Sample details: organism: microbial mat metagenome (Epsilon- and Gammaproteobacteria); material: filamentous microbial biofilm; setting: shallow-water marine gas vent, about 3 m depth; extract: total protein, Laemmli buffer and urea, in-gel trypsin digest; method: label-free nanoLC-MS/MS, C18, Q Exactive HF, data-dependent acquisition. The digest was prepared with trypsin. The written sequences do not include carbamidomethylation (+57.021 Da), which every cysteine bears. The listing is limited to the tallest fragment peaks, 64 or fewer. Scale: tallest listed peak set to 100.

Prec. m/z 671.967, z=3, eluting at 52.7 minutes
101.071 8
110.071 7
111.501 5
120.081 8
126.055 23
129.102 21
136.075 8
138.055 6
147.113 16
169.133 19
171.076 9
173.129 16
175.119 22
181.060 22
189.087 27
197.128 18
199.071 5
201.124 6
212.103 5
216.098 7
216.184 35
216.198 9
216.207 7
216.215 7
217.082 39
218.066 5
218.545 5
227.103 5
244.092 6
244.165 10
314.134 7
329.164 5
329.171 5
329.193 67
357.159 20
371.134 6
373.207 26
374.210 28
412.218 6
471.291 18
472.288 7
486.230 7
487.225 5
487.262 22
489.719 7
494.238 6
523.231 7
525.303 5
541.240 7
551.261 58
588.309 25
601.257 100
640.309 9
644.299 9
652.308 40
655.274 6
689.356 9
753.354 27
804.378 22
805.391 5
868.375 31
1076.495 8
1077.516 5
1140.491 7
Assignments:
m/z 175.119: y(1)
m/z 212.103: y(3)++
m/z 494.238: y(4)
m/z 551.261: y(5)
m/z 652.308: y(6)
m/z 753.354: y(7)
m/z 868.375: y(8)
m/z 1140.491: y(11)
m/z 217.082: b(2)
m/z 314.134: b(3)
m/z 487.262: y(5)-CH4SO
m/z 588.309: y(6)-CH4SO
m/z 689.356: y(7)-CH4SO
m/z 804.378: y(8)-CH4SO
m/z 489.719: y(9)-H2O++
m/z 1076.495: y(11)-CH4SO
m/z 199.071: b(2)-H2O
m/z 189.087: a(2)
m/z 357.159: internal PVC
m/z 101.071: immonium Q
Suggested sequence: SEPVCTTVGSQDTTGAM(ox)TR
Probability correct: 99%
Elemental formula: C78H132N24O34S2
Calculated mass: 2012.8779 Da
Cleavages seen: 10 of 18
Termini: one end was not made by the enzyme